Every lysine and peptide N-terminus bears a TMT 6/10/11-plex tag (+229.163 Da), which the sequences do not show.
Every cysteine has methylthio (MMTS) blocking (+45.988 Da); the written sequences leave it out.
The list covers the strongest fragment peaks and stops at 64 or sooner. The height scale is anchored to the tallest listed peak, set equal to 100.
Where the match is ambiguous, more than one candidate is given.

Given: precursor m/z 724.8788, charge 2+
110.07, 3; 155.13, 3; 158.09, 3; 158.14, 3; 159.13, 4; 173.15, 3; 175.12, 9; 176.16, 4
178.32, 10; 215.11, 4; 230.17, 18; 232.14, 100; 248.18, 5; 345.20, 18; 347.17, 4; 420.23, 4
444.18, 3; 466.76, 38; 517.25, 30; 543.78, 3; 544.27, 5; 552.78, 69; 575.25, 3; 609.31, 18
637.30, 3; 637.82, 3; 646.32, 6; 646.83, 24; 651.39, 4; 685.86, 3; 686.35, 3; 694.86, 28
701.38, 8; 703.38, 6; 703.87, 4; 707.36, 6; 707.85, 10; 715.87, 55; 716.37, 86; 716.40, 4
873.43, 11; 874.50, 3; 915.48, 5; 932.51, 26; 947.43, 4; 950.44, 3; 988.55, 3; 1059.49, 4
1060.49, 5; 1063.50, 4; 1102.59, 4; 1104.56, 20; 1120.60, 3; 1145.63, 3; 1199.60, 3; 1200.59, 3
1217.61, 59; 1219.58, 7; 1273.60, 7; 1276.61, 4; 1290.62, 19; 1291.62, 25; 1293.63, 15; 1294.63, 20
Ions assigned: y1-NH3 at 158.09, y1 at 175.12, y2-NH3 at 215.11, intact tag at 230.17, y2 at 232.14, b1 at 345.20, y3 at 347.17, y4-NH3 at 444.18, y6²⁺ at 466.76, b3 at 517.25, y8-H2O²⁺ at 543.78, y8-NH3²⁺ at 544.27, y8²⁺ at 552.78, y5 at 575.25, b7²⁺ at 609.31, b8²⁺ at 637.82, internal-DKNN at 701.38, parent-H2O²⁺ at 715.87, parent-NH3²⁺ at 716.37, b4 at 874.50, y6-NH3 at 915.48, y6 at 932.51, b5 at 988.55, b6 at 1102.59, y8 at 1104.56, b7-H2O at 1199.60, b7-NH3 at 1200.59, b7 at 1217.61
Interpretation: DGDKNNDGR
Estimated probability: 99%
Other possibilities: none found
Molecular formula: C52[13C]8H99N17[15N]2O22; Cleavages seen: 7 of 8; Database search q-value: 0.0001; Observed mass: 1447.743 Da; Residues the ladder does not order: G2-D3

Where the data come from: Species: Mus musculus. The sample: strain: C57BL/6J; material: quadriceps muscle; extract: TiO2 phosphopeptide enrichment (acetyl-lysine flow-through); sex: male; mixed groups: young, aged, aged + Corylin, pooled reference. Proteins were digested with trypsin. MS/MS acquired on Orbitrap Fusion Lumos.